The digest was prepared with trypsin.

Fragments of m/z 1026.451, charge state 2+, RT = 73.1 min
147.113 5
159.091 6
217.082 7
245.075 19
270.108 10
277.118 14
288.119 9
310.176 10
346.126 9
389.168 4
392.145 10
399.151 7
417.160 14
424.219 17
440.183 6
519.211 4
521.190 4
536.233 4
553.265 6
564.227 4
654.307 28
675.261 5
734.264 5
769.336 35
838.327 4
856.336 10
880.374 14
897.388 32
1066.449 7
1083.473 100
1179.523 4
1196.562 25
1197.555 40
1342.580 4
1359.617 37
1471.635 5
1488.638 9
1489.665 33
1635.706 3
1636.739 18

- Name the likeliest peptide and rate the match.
  ATDEFEYLWQDTENYK [0.99]

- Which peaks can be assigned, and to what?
  147.113 y1 | 159.091 imm. W | 217.082 int. TD | 245.075 int. DE | 270.108 b3-H2O | 277.118 int. EF | 288.119 b3 | 310.176 y2 | 346.126 int. TDE | 389.168 a4 | 392.145 int. DEF | 399.151 b4-H2O | 417.160 b4 | 424.219 y3 | 440.183 int. FEY | 521.190 int. DEFE | 536.233 y4-NH3 | 553.265 y4 | 564.227 b5 | 654.307 y5 | 675.261 b6-H2O | 769.336 y6 | 838.327 b7-H2O | 856.336 b7 | 880.374 y7-NH3 | 897.388 y7 | 1066.449 y8-NH3 | 1083.473 y8 | 1179.523 y9-NH3 | 1196.562 y9 | 1342.580 y10-NH3 | 1359.617 y10 | 1471.635 y11-NH3